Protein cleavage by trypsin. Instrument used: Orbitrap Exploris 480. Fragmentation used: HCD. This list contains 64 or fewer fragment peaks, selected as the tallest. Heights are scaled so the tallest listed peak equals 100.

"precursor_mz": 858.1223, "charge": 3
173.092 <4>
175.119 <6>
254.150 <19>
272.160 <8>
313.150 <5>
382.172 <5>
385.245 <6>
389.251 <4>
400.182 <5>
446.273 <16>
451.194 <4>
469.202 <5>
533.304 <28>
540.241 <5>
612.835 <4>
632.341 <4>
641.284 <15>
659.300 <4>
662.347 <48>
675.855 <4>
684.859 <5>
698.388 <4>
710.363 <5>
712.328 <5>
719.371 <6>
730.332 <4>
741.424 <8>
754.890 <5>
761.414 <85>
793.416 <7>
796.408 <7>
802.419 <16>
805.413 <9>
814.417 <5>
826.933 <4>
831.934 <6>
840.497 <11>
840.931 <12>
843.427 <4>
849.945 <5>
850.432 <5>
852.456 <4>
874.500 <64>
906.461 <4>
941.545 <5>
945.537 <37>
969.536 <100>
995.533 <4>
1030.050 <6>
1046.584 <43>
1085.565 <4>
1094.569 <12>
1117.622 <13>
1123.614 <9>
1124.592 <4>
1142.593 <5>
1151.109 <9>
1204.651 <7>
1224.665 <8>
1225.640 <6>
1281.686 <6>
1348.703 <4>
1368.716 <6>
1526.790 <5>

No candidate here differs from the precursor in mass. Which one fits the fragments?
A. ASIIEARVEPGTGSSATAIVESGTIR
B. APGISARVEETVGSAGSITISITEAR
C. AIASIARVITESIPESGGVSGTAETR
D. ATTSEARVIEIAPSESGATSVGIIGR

A, that is, ASIIEARVEPGTGSSATAIVESGTIR.

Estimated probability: 99%
Peak annotations:
173.092,internal AT
175.119,y1
254.150,b3-H2O
272.160,b3
313.150,internal PGTG
385.245,b4
389.251,y3
400.182,internal PGTGS
446.273,y4
533.304,y5
612.835,b12++
632.341,b13-H2O++
662.347,y6
675.855,b14-H2O++
684.859,b14++
719.371,b15-H2O++
741.424,b7
754.890,b16-H2O++
761.414,y7
793.416,y17-H2O++
802.419,y17++
805.413,b17-H2O++
814.417,b17++
840.497,b8
840.931,b18-H2O++
849.945,b18++
852.456,p-NH3+++
874.500,y8
941.545,a9
945.537,y9
969.536,b9
1030.050,y21++
1046.584,y10
1085.565,y22-H2O++
1094.569,y22++
1117.622,y11
1123.614,b11
1142.593,y23-NH3++
1151.109,y23++
1204.651,y12
1224.665,b12
1281.686,b13
1348.703,y14
1368.716,b14
1526.790,b16